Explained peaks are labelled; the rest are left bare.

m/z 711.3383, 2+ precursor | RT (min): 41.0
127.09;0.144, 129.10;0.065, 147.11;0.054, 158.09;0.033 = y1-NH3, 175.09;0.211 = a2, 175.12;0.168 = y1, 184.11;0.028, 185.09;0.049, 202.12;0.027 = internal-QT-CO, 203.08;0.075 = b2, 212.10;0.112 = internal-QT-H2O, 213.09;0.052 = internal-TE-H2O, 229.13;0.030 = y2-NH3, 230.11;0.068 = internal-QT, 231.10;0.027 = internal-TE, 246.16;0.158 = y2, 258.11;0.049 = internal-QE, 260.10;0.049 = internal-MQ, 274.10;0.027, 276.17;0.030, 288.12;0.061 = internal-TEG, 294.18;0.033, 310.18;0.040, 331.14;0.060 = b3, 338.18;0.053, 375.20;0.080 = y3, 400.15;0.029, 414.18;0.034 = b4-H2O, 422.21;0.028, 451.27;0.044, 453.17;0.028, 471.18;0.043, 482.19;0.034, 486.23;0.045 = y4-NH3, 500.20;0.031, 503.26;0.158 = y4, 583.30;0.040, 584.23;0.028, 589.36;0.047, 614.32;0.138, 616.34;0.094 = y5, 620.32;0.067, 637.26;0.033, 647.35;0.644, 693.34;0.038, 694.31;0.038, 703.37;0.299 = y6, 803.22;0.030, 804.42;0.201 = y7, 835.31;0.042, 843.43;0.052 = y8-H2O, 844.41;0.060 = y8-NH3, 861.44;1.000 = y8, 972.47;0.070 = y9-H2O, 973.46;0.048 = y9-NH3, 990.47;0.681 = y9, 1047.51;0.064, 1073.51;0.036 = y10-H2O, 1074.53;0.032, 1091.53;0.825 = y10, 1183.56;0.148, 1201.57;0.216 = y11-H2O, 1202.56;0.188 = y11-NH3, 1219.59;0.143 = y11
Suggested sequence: AMQTEGTSIQEAR [99%]
Mods: none | Chemical formula: C56H96N18O23S | Theoretical neutral mass: 1420.6616 Da | Precursor error: +0.3 ppm | Share of listed intensity explained: 72% | Cleavages seen: 11 of 12 | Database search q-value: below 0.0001 | Observed mass: 1420.662 Da

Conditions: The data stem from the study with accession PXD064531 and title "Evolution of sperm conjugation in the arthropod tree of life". Experimental condition: organism: Cuerna striata; material: spermatostyles (pooled from several males); extract: SDS-PAGE gel slice, in-gel tryptic digest; fraction: gel slice 4. Proteins were proteolysed with trypsin. What were the spectra measured on? Orbitrap Fusion Lumos.